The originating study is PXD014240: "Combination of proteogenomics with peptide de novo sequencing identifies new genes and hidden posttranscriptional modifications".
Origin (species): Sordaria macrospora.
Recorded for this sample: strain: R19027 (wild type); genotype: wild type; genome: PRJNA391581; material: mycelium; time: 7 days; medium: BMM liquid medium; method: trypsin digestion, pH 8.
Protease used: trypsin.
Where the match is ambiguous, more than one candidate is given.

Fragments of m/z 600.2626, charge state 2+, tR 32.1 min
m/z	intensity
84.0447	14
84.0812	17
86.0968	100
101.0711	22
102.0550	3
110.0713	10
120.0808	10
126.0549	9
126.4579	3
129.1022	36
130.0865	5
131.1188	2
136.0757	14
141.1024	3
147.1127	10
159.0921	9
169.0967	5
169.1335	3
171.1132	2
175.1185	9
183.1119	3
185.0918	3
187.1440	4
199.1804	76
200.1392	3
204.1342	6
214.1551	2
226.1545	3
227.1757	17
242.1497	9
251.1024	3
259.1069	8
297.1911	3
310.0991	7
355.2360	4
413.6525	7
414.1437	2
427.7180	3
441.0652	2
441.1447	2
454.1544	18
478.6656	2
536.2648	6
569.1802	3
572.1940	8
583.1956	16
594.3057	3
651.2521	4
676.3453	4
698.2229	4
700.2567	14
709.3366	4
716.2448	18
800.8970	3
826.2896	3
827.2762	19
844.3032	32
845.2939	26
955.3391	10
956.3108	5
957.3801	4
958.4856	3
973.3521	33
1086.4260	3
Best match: IIQFDC(gsh)R
Assignment confidence: probable
Mods: glutathionylation on C6; Chemical formula: C49H78N14O17S2; Matched intensity: 54%; Bond coverage: 6 of 6; Source protein: DUF866 domain protein (SMACR_06259, A0A8S8ZHK9); Neutral mass: 1198.511 Da; Order not shown by the fragments: none
Peak identities: {"y(1)": 175.1185, "y(2)": 583.1956, "y(3)": 698.2229, "y(4)": 845.2939, "y(5)": 973.3521, "y(6)": 1086.4260, "b(2)": 227.1757, "b(3)": 355.2360, "y(4)-18": 827.2762, "y(4)-18(2+)": 414.1437, "y(5)-18": 955.3391, "y(5)-17(2+)": 478.6656, "a(2)": 199.1804, "int. IQ-28": 214.1551, "int. IQ": 242.1497, "imm. Q-17": 84.0447, "imm. L/I": 86.0968, "imm. Q": 101.0711, "imm. F": 120.0808}